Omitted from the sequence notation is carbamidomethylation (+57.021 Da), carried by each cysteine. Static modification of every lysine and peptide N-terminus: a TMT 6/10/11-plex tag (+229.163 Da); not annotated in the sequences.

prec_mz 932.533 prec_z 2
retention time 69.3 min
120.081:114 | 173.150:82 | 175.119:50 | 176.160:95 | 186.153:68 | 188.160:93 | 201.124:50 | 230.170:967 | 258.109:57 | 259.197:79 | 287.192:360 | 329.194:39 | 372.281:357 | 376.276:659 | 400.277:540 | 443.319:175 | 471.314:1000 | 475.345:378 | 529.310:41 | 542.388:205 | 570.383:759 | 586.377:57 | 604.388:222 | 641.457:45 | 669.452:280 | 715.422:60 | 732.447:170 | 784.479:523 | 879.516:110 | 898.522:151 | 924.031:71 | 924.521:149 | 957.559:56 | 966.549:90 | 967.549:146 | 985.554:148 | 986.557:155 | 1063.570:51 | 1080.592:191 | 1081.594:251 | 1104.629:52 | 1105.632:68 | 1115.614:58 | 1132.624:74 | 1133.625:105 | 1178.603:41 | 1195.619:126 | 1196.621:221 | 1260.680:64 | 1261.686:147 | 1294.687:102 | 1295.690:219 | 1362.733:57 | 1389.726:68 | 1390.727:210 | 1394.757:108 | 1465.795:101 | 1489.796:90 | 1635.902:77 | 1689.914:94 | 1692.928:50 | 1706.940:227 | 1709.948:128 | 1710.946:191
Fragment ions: 376.276 is y1 +K; 475.345 is y2 +V; 604.388 is y3 +E; 732.447 is y4 +Q; 879.516 is y5 +F; 966.549 is y6 +S; 1080.592 is y7 +N; 1195.619 is y8 +D; 1294.687 is y9 +V; 287.192 is b1 +G; 400.277 is b2 +L; 471.314 is b3 +A; 570.383 is b4 +V; 669.452 is b5 +V; 784.479 is b6 +D; 898.522 is b7 +N; 985.554 is b8 +S; 1132.624 is b9 +F; 1260.680 is b10 +Q; 1389.726 is b11 +E; 586.377 is y3-H2O; 715.422 is y4-NH3; 1063.570 is y7-NH3; 1178.603 is y8-NH3; 967.549 is b8-H2O; 259.197 is a1; 372.281 is a2; 443.319 is a3; 542.388 is a4; 641.457 is a5; 957.559 is a8; 1104.629 is a9; 258.109 is int(QE); 120.081 is immonium F; 230.170 is tag ion; 986.557 is b8 isotope; 1081.594 is y7 isotope; 1105.632 is a9 isotope
Match: GLAVVDNSFQEVK
Probability correct: 99%
Other contenders: none
Formula: C78[13C]8H140N18[15N]2O25; Intensity explained: 76%; Protein match: Thioredoxin-dependent peroxide reductase, mitochondrial (Prx3, Q9VEJ0); Protein's organism: Drosophila melanogaster; Order not shown by the fragments: none

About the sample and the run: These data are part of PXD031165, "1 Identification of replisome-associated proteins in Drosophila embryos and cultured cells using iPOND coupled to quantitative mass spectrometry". The specimen is from Drosophila melanogaster. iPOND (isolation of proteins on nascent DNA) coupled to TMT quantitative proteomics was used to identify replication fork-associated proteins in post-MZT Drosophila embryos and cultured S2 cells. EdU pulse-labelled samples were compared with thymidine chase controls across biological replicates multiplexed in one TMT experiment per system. Recorded for this sample: extract: iPOND streptavidin pull-down of EdU-labelled nascent chromatin; multiplexed conditions: EdU pulse and thymidine chase replicates. Proteins were digested with trypsin. MS2 fragmentation method: HCD.